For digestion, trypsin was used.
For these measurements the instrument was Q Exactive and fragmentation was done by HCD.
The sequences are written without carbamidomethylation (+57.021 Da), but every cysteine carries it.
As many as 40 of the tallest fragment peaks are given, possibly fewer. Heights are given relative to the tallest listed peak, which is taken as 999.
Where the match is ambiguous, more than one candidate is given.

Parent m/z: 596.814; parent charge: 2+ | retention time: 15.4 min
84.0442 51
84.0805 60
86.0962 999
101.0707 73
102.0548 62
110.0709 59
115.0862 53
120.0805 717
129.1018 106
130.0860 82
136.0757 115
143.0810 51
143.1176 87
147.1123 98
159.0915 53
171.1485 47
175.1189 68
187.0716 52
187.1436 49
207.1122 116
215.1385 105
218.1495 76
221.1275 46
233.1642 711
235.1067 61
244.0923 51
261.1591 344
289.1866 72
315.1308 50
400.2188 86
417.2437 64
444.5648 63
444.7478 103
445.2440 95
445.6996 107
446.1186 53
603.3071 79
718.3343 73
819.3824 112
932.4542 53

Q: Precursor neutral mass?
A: 1191.613 Da, found by subtracting 1.00728 from the m/z and multiplying the difference by 2.

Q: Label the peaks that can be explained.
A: 84.0442 -> immonium Q-NH3 | 84.0805 -> immonium K-NH3 | 86.0962 -> immonium L/I | 101.0707 -> immonium Q | 115.0862 -> AA-CO internal | 120.0805 -> immonium F | 129.1018 -> y1-H2O | 130.0860 -> y1-NH3 | 143.0810 -> AA internal | 147.1123 -> y1 | 187.0716 -> DA internal | 187.1436 -> IT-CO internal | 215.1385 -> IT internal | 218.1495 -> y2 | 233.1642 -> a2 | 244.0923 -> DQ internal | 261.1591 -> b2 | 289.1866 -> y3 | 315.1308 -> ADQ internal | 400.2188 -> y4-NH3 | 417.2437 -> y4 | 603.3071 -> y6 | 718.3343 -> y7 | 819.3824 -> y8

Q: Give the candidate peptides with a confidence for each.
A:
1. LFITDADQAAK (firm)

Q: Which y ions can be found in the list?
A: y1, y2, y3, y4, y6, y7 and y8.

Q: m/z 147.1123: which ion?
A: Ion: y1. m/z: 147.1123. Corresponds to the last residue (K), charge 1+.